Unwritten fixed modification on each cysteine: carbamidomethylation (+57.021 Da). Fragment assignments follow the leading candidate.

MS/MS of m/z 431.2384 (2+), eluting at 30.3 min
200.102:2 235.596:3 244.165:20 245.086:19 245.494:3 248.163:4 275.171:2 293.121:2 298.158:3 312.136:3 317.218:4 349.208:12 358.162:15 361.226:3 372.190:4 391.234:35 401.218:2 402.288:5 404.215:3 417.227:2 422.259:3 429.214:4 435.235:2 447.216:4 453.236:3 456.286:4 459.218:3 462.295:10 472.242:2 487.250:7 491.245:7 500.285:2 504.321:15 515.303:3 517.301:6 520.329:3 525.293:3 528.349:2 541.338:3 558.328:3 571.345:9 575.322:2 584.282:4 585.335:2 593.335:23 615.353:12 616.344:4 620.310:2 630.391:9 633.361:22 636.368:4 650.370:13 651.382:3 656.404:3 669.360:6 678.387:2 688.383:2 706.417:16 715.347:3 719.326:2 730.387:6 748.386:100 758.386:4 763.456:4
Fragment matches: 244.165 y2, 391.234 y3, 504.321 y4, 633.361 y5, 748.386 y6, 358.162 b3, 615.353 y5-H2O, 616.344 y5-NH3, 730.387 y6-H2O, 453.236 b4-H2O
Best match: IDEIFPK
Reliability: very strong
Lower-ranked matches: -
Share of listed intensity explained: 47%
Backbone bonds with an ion: 5 of 6
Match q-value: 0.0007
Neutral mass: 860.462 Da
Residues whose order the peaks leave open: P6-K7

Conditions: Sampled organism(s): Flavobacterium johnsoniae. Digestion was done with trypsin. The instrument used was timsTOF Pro.